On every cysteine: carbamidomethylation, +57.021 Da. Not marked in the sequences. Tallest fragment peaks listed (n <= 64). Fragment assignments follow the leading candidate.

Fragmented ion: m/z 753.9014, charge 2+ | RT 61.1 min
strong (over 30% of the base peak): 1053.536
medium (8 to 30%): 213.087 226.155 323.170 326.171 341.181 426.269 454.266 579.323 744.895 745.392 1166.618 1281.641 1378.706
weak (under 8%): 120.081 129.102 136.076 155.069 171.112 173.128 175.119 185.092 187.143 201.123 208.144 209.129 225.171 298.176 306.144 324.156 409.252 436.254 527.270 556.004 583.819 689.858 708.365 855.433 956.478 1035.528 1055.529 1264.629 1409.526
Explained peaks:
120.08,immonium F
171.11,GL internal
173.13,LS-CO internal
175.12,y1
185.09,PD-CO internal
201.12,LS internal
208.14,b2-H2O
209.13,b2-NH3
213.09,PD internal
226.16,b2
323.17,b3-H2O
324.16,b3-NH3
326.17,PDI internal
341.18,b3
426.27,a4
436.25,b4-H2O
454.27,b4
527.27,y9^2
579.32,y5
583.82,y10^2
689.86,y12^2
708.37,y6
744.90,parent-H2O^2
745.39,parent-NH3^2
855.43,y7
956.48,y8
1035.53,y9-H2O
1053.54,y9
1166.62,y10
1264.63,y11-NH3
1281.64,y11
1378.71,y12
Possible sequences:
- KPDIPTFEGLSFR [99%]
Modified residues: none; Formula: C70H107N17O20; Monoisotopic mass: 1505.7878 Da; Mass error: +0.3 ppm; Intensity explained: 93%; Bonds covered: 9 of 12; From protein: Heparan sulfate glucosamine 3-O-sulfotransferase 2 (HS3ST2, Q9Y278); Position in protein: 222-234; Taxon: Homo sapiens; Order taken from the database: G9-F12

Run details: This sample is of Homo sapiens origin. The peptides come from proteins digested with trypsin. MS2 fragmentation method: HCD.